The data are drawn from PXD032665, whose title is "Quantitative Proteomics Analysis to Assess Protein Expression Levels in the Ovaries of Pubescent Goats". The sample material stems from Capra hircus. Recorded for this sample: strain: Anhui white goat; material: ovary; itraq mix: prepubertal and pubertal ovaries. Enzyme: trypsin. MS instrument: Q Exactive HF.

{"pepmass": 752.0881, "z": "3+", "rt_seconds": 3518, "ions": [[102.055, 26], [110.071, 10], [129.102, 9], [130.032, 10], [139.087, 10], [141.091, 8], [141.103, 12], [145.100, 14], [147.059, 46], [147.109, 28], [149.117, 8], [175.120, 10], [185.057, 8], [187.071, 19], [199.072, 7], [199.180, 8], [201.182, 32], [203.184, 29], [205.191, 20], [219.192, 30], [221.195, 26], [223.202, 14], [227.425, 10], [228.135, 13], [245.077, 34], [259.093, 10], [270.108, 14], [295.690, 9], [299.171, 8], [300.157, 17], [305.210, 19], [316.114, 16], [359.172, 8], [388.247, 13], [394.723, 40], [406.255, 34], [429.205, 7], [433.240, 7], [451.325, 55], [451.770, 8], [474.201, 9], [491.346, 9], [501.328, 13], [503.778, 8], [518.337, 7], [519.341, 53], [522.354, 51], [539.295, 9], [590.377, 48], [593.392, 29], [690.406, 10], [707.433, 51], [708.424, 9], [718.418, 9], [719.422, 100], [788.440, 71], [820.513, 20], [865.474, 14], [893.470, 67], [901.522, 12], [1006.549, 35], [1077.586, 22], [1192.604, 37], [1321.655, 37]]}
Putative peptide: (itraq8)-TIAEC(pam)LADELINAAK(itraq8)
Probability correct: 0.90
Formula: C84[13C]14H168N24[15N]2O31S; Intensity explained: 59%; Bond coverage: 14 of 14; Precursor neutral mass: 2253.242 Da
Matched peaks:
Imm-E 102.055
int AD 187.071
int IN 228.135
int DE 245.077
int INA 299.171
int LAD 300.157
intact tag 305.210
int ADE 316.114
int C(pam)LA 359.172
b1 406.255
y1 451.325
int C(pam)LAD 474.201
a2 491.346
b2-H2O 501.328
b2 519.341
y2 522.354
b3 590.377
y3 593.392
y4-NH3 690.406
y4 707.433
b4 719.422
y5 820.513
a5 865.474
b5 893.470
b6 1006.549
b7 1077.586
b8 1192.604
b9 1321.655